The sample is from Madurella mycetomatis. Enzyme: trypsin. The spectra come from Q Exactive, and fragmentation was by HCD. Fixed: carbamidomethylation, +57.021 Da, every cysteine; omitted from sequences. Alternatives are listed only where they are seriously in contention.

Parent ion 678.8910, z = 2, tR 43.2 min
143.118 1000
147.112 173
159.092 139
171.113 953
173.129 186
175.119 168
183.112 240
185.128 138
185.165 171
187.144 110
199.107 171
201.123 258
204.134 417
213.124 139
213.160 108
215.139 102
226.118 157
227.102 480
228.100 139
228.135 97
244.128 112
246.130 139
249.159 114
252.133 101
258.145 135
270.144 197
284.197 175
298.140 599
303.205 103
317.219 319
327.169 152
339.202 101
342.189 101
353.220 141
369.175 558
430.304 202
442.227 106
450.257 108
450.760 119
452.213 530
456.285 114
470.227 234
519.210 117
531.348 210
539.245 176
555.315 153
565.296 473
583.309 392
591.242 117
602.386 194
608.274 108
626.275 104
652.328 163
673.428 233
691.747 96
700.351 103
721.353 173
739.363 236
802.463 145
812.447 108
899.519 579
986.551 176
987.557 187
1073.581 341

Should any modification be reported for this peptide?
The answer is no.

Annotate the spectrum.
ion	m/z
y1+	147.112
y2+	204.134
y3+	317.219
y4+	430.304
y5+	531.348
y6+	602.386
y7+	673.428
y8+	802.463
y9+	899.519
y9++	450.257
y10+	986.551
y11+	1073.581
b2+	171.113
b3+	284.197
b6+	555.315
b4-H2O+	353.220
a2+	143.118
internal AAT-H2O	226.118
internal AAT	244.128
internal PEA	298.140
internal PEAA	369.175
internal PEAAT	470.227
internal PEAATI	583.309
y9++ 13C	450.760
y10+ 13C	987.557

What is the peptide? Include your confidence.
AVISSPEAATIIGK
Match confidence: 0.99

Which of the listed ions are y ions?
y1, y2, y3, y4, y5, y6, y7, y8, y9, y10 and y11.

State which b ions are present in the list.
b2, b3 and b6.

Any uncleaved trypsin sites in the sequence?
None present.